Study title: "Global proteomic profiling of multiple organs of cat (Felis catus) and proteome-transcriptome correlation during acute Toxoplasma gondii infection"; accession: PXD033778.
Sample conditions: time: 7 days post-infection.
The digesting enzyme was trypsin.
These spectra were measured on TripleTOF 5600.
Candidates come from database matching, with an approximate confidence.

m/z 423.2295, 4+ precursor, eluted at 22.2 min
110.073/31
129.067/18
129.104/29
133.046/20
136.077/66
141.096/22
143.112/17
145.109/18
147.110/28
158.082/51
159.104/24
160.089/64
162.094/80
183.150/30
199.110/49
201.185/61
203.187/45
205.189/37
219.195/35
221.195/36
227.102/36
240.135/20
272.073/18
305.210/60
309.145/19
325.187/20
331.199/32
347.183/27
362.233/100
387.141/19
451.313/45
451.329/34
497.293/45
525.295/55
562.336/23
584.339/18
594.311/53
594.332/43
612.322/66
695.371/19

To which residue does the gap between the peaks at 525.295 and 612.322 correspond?
The gap amounts to 87.027; the matching residue is serine (S) at residue mass 87.032.

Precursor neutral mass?
Taking the proton mass 1.00728 off the m/z and then multiplying by 4 gives 1688.889 Da.

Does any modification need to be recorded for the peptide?
Yes. Present: an iTRAQ 8-plex tag on the N-terminus, carbamidomethylation on C7 and an iTRAQ 8-plex tag on K9.

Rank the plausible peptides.
1) [iTRAQ8plex]-GYSIPEC[Carbamidomethyl]QK[iTRAQ8plex]	99%

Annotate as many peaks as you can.
Y immonium: 136.077
intact tag: 305.210
b_1: 362.233
y_1: 451.313
a_2: 497.293
b_2: 525.295
a_3: 584.339
b_3-H2O: 594.311
b_3: 612.322

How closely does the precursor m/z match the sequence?
The theoretical value, m/z 423.2327, yields a relative error of -7.6 ppm.

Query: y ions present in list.
y1.